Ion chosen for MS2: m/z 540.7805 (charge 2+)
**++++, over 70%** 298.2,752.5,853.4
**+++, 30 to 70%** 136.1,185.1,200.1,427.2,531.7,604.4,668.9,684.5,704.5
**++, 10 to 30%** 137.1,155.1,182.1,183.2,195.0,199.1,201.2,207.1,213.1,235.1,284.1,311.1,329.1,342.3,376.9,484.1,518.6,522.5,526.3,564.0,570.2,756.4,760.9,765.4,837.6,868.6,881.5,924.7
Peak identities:
y1 +R(+10) 185.1
y2 +L 298.2
y4 +LD 526.3
y6 +PE 752.5
y6++ 376.9
y7 +E 881.5
b2 +QA 200.1
b3 +E 329.1
b2-H2O 182.1
b2-NH3 183.2
b3-H2O 311.1
b7-H2O 765.4
precursor-H2O++ 531.7
Candidate: QAEPELDLR(+10)
Confidence: very high
Modified residues: a heavy SILAC label on R9; Chemical formula: C39[13C]6H75N9[15N]4O17; Calculated mass: 1079.5487 Da; Precursor error: -2.0 ppm; Backbone bonds with an ion: 5 of 8; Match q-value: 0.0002; Source protein: Calpastatin (CAST, P20810); Taxon: Homo sapiens; Order taken from the database: Q1-A2, P4-E5, L6-D7

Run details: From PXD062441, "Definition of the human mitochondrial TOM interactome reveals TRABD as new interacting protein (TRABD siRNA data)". Organism of origin: Homo sapiens. Conditions of this sample: strain: HEK293 Flp-In T-REx; material: whole cell lysate; medium: SILAC DMEM high glucose with 10% dialyzed FBS; time: 72 h after siRNA transfection; silac mix: TRABD siRNA versus non-targeting siRNA. Protein digestion was performed with trypsin. Recorded with HCD fragmentation (instrument: Orbitrap Ascend). Fragments were measured at unit resolution, so match them within 0.5 m/z.